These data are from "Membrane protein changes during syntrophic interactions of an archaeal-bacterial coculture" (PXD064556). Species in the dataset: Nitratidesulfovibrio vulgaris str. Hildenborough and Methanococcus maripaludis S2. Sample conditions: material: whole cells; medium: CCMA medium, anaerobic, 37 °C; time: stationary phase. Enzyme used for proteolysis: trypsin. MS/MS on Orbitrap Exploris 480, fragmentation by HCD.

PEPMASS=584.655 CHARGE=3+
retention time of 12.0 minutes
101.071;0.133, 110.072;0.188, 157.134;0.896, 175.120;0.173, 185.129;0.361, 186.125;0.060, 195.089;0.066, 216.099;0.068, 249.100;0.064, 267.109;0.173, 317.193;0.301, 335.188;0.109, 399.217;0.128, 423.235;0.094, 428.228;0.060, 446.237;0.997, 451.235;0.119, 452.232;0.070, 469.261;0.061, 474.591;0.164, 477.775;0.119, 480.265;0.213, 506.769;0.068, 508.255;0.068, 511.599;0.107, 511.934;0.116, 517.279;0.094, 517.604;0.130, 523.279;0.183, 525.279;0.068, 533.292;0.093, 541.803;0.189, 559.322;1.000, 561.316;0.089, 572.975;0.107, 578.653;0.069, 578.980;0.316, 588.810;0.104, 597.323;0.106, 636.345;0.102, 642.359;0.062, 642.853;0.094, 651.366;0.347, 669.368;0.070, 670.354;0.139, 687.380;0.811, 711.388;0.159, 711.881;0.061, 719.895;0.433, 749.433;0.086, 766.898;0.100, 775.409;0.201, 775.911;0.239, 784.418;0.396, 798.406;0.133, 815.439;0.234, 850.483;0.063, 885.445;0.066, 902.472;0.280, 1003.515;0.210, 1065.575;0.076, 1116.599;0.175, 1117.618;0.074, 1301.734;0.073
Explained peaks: y1 +R at 175.120; y3 +AA at 317.193; y4 +E at 446.237; y5 +I at 559.322; y6 +Q at 687.380; y7 +Q at 815.439; y8 +S at 902.472; y9 +T at 1003.515; y10 +L at 1116.599; y12 +GK at 1301.734; y12²⁺ at 651.366; y13²⁺ +H at 719.895; y13³⁺ at 480.265; y14²⁺ +E at 784.418; y14³⁺ at 523.279; b2 +AI at 185.129; b4 +EH at 451.235; b5 +G at 508.255; b6 +K at 636.345; b7 +L at 749.433; b8 +T at 850.483; b9²⁺ +S at 469.261; b10 +Q at 1065.575; b10²⁺ at 533.292; b11²⁺ +Q at 597.323; y4-H2O at 428.228; y6-H2O at 669.368; y6-NH3 at 670.354; y6-H2O²⁺ at 335.188; y7-NH3 at 798.406; y7-H2O²⁺ at 399.217; y8-NH3 at 885.445; y12-H2O²⁺ at 642.359; y12-NH3²⁺ at 642.853; y13-NH3²⁺ at 711.388; y14-H2O²⁺ at 775.409; y14-NH3²⁺ at 775.911; b11-NH3²⁺ at 588.810; a2 at 157.134; a4 at 423.235; precursor-H2O³⁺ at 578.653; precursor-NH3³⁺ at 578.980; internal-GK at 186.125; internal-HG at 195.089; internal-SQ at 216.099; internal-EH-H2O at 249.100; internal-EH at 267.109; immonium Q at 101.071; immonium H at 110.072
Proposed peptide: AIEHGKLTSQQIEAAR
Reliability: 99%
Formula: C74H126N24O25
Calculated monoisotopic mass: 1750.9326 Da
Bond coverage: 13 of 15
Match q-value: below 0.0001
From protein: Large ribosomal subunit protein uL16 (rplP, Q72CH3)
Residues: 36-51
Species: Nitratidesulfovibrio vulgaris
Measured neutral mass: 1750.943 Da